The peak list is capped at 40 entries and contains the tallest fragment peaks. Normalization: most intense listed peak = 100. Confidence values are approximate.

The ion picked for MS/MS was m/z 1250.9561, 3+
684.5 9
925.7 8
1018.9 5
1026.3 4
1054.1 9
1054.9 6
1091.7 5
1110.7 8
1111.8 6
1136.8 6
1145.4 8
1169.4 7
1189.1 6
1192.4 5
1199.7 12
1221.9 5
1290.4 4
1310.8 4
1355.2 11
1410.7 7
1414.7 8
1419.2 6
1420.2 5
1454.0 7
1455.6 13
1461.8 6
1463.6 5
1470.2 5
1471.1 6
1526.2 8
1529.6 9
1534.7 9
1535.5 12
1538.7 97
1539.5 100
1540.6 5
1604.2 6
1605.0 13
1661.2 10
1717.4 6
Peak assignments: 684.5 [y(6)], 925.7 [y(8) +LQ], 1110.7 [y(10) +GQ], 1018.9 [y(18)^2+], 1054.1 [y(19)^2+ +A], 1169.4 [y(21)^2+ +DD], 1290.4 [y(23)^2+ +EI], 1538.7 [y(28)^2+], 1604.2 [y(29)^2+ +M], 1661.2 [y(30)^2+ +N], 1414.7 [b(13)], 1529.6 [b(14) +D], 1470.2 [b(27)^2+], 1534.7 [b(28)^2+ +Q]
First choice: STIENMPAAQEEIDDANREGVEIQGQLQPVEVIK
Certainty: 0.90
Alternative assignments: none
PTMs: none
Error: +1.2 ppm
Share of listed intensity explained: 41%
Bonds covered: 12 of 33
Stretches of unproven order: S1-E4, P7-E11, E12-I13, N17-Q24, G25-Q26, P29-K34

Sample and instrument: Organisms in this study: Bathymodiolus thermophilus and Bathymodiolus azoricus. Conditions of this sample: material: gill tissue. Enzyme used for proteolysis: trypsin. Fragments were measured at unit resolution, so match them within 0.5 m/z.